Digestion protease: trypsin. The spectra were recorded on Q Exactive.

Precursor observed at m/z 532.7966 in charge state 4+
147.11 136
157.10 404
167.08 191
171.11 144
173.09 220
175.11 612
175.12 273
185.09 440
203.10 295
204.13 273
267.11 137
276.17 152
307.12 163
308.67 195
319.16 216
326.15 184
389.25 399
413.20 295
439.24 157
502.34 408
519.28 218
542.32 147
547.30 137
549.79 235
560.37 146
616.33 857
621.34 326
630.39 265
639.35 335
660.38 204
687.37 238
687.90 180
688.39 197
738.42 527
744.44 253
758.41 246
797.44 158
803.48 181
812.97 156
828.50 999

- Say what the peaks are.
  int. TA at 173.09, a2 at 175.11, y1 at 175.12, b2-H2O at 185.09, b2 at 203.10, int. EH at 267.11, y2 at 276.17, y3 at 389.25, y4 at 502.34, y13+++ at 542.32, int. FRKD at 547.30, y5 at 630.39, y11++ at 687.90, y12++ at 744.44, y13++ at 812.97, y7 at 828.50

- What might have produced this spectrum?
  TTTAEHLFRKDPTQLLTR (99%)
Further peaks fit a co-eluting peptide: TSHITVVVAAPSLDGK/3 at m/z 532.30, with y1 at 147.11, y2 at 204.13, y3 at 319.16, b3 at 326.15, y5 at 519.28, y6 at 616.33, b6 at 639.35, y7 at 687.37, b7 at 738.42, y8 at 758.41